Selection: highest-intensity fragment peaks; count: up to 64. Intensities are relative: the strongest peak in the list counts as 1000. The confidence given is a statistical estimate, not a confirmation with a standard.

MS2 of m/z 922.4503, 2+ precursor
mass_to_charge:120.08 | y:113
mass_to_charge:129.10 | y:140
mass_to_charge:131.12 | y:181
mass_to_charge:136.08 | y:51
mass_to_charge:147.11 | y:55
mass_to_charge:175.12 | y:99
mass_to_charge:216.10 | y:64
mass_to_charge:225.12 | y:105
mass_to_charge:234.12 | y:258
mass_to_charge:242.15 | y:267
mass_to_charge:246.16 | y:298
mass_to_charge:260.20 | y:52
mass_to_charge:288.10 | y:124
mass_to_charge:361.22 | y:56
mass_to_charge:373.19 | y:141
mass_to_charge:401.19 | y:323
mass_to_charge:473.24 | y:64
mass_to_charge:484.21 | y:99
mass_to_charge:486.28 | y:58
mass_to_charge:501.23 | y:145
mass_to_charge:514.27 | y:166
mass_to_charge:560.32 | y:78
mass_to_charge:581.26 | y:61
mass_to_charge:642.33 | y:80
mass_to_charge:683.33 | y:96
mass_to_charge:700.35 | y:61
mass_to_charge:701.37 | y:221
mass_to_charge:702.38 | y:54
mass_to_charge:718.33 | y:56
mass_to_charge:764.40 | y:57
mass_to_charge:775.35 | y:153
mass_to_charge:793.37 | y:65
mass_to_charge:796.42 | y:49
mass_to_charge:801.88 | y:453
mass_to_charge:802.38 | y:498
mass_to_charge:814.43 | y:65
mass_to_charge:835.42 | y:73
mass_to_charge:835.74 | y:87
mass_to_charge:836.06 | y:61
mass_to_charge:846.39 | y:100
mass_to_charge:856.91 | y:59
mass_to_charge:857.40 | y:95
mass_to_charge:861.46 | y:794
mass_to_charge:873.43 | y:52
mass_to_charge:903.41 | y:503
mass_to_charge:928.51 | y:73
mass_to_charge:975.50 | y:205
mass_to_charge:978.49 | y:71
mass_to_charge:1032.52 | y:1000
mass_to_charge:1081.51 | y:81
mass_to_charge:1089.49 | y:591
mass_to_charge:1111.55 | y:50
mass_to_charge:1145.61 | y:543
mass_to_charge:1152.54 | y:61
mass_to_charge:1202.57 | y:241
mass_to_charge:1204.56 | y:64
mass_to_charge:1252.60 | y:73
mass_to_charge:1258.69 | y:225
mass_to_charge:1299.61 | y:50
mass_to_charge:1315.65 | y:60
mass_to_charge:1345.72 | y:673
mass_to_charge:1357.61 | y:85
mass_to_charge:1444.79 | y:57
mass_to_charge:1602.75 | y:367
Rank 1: IQPSCIIWGAGHYGDAR
Assignment confidence: secure
Modified residues: none | Precursor error: +1.4 ppm | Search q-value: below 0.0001 | Organism: Akkermansia muciniphila
Identified fragments: 136.08: Y immonium | 175.12: y1 | 225.12: b2-NH3 | 242.15: b2 | 246.16: y2 | 288.10: internal PSC | 401.19: internal PSCI | 514.27: internal PSCII | 581.26: y5 | 642.33: b6 | 700.35: internal PSCIIW | 718.33: y6 | 775.35: y7 | 793.37: y15-NH3 2+ | 801.88: y15 2+ | 802.38: y15 2+ M+1 | 846.39: y8 | 856.91: y16-H2O 2+ | 857.40: y16-H2O 2+ M+1 | 903.41: y9 | 1089.49: y10 | 1202.57: y11 | 1315.65: y12 | 1602.75: y15

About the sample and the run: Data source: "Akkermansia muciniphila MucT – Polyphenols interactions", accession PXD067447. Species: Akkermansia muciniphila ATCC BAA-835. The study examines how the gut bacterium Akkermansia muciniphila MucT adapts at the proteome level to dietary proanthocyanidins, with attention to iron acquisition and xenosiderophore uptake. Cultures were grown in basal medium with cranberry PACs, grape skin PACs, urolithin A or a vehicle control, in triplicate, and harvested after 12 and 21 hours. Recorded for this sample: strain: MucT (ATCC BAA-835); material: cells; medium: basal medium; treatment: vehicle control; time: 21 h. Proteins were digested with trypsin. Instrument used: Orbitrap Exploris 480. Fragmentation used: HCD.